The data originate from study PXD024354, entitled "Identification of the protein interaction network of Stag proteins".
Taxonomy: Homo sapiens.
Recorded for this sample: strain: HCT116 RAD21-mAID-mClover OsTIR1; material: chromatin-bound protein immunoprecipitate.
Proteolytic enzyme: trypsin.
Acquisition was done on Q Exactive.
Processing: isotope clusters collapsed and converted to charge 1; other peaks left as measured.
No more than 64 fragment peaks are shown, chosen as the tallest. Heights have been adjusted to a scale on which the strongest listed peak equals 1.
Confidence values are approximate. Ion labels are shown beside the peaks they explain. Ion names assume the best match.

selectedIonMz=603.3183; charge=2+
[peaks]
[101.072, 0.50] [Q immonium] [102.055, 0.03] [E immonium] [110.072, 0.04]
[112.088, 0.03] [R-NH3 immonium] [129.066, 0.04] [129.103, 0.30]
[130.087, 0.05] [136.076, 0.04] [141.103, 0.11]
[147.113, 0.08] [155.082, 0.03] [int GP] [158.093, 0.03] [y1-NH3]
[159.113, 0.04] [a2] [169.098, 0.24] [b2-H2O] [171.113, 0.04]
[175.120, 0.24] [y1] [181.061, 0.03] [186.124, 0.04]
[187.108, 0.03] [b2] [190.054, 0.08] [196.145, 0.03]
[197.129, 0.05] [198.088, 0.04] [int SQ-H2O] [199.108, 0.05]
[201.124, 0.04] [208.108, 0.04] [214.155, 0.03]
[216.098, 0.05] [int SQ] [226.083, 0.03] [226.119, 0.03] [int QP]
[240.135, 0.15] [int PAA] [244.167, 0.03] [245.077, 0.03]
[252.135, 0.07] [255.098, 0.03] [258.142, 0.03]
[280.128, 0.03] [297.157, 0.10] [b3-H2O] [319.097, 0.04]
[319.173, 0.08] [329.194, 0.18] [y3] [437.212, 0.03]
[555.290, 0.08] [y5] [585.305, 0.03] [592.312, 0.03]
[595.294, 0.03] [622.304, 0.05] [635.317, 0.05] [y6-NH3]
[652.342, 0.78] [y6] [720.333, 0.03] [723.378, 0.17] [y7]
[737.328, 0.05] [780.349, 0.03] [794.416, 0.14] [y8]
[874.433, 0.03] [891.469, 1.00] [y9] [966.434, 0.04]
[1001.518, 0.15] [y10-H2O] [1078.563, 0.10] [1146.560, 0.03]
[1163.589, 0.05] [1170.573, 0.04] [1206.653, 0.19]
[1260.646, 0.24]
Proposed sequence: VSQPAAPPEGPR
Confidence: 99%
Next best: none close
Mass error: +1.7 ppm; Species: Homo sapiens; Precursor neutral mass: 1204.622 Da; Residues whose order the peaks leave open: V1-S2, P8-E9, G10-P11